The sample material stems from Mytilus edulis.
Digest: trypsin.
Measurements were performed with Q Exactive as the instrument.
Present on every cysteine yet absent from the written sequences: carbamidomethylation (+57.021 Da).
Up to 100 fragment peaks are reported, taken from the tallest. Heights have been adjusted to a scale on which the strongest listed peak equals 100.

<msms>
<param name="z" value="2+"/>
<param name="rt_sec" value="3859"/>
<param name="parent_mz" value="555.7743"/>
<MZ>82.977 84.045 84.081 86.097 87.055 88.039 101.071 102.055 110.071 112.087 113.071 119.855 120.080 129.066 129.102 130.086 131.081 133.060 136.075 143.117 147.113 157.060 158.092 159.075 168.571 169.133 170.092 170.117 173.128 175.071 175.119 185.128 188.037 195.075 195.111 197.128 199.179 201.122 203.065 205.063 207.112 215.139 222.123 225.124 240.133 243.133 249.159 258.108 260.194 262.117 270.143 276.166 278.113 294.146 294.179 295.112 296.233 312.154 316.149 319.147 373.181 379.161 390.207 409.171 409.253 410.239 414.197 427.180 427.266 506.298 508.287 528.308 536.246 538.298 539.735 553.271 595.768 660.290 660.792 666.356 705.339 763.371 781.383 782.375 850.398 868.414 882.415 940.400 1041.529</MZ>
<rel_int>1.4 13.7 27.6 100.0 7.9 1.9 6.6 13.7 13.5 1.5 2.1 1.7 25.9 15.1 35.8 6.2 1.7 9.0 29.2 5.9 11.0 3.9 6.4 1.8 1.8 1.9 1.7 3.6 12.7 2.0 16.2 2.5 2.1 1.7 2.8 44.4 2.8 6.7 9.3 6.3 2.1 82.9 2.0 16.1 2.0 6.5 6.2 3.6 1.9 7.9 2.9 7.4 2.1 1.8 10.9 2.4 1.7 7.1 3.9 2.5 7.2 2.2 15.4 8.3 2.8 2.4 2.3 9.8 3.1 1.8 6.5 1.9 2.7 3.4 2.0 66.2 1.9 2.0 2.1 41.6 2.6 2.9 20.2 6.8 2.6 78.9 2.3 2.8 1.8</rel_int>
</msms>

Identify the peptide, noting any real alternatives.
EISDIYNTR 99%

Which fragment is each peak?
Imm-L/I = 86.097; a2 = 215.139; y7 = 868.414; y4 = 553.271; y5 = 666.356; Imm-Y = 136.075; y6 = 781.383; y1 = 175.119; b2-H2O = 225.124; y3 = 390.207; a1 = 102.055; Imm-E-H2O = 84.045; IS-CO internal = 173.128; b4-H2O = 427.180; SD internal = 203.065; Imm-N = 87.055; y2 = 276.166; y3-NH3 = 373.181; b3-H2O = 312.154; IS internal = 201.122; b2 = 243.133; y1-NH3 = 158.092; ISD internal = 316.149; y6-H2O = 763.371; y4-NH3 = 536.246; y7-H2O = 850.398; YNT internal = 379.161; YN internal = 278.113; SD-CO internal = 175.071; Imm-D = 88.039; Imm-R-NH3 = 112.087

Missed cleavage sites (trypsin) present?
No, none.